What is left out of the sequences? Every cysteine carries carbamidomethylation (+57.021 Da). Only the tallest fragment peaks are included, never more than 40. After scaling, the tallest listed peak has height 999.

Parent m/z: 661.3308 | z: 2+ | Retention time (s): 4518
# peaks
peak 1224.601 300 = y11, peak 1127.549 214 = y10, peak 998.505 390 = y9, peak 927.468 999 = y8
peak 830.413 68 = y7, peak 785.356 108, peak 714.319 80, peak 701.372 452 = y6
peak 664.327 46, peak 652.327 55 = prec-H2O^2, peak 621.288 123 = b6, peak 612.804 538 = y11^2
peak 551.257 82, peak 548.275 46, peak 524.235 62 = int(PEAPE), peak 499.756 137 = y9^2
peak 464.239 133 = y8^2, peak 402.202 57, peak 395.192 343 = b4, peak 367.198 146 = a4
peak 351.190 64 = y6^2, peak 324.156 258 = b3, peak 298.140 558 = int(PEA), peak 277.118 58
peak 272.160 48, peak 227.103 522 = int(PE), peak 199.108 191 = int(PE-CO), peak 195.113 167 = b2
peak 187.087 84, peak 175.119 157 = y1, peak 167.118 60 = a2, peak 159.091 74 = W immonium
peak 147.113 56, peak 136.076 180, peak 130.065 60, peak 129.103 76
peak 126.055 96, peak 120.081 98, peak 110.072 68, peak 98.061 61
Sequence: PPEAPEPWSGVR
Estimated confidence: 99%
Modified residues: none | Monoisotopic mass: 1320.6463 Da | Error: +0.6 ppm | Matched intensity: 82% | Observed mass: 1320.647 Da | Peptide ends: one end was not made by the enzyme | Residues the ladder does not order: P7-V11

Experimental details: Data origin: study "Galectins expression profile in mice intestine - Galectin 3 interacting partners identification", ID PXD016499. Biological source: Mus musculus. Sample details: strain: C57BL/6; material: jejunum enterocytes. The peptides come from proteins digested with trypsin. Fragment ions were generated by HCD.